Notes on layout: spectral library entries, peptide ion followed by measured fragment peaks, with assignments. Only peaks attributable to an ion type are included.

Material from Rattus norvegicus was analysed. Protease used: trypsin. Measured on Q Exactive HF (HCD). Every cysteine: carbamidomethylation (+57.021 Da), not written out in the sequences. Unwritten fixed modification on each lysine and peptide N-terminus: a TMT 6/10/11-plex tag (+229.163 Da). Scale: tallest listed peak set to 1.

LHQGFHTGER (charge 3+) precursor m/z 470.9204
-----
- 101.072(0.166) Imm-Q
- 110.072(0.933) Imm-H
- 112.087(0.185) Imm-R-NH3
- 120.081(0.108) Imm-F
- 158.092(0.180) y1-NH3
- 175.119(1.000) y1
- 230.171(0.525) whole tag
- 291.144(0.118) y5-H2O++
- 300.148(0.172) y5++
- 304.689(0.142) b3++
- 333.201(0.250) b4++
- 343.256(0.251) b1
- 361.184(0.146) y3
- 462.229(0.419) y4
- 464.921(0.106) p-H2O+++
- 465.244(0.189) p-NH3+++
- 480.314(0.340) b2
- 599.289(0.246) y5
- 803.383(0.176) y7
- 812.457(0.157) b5
-----
Confidence: very high, 99%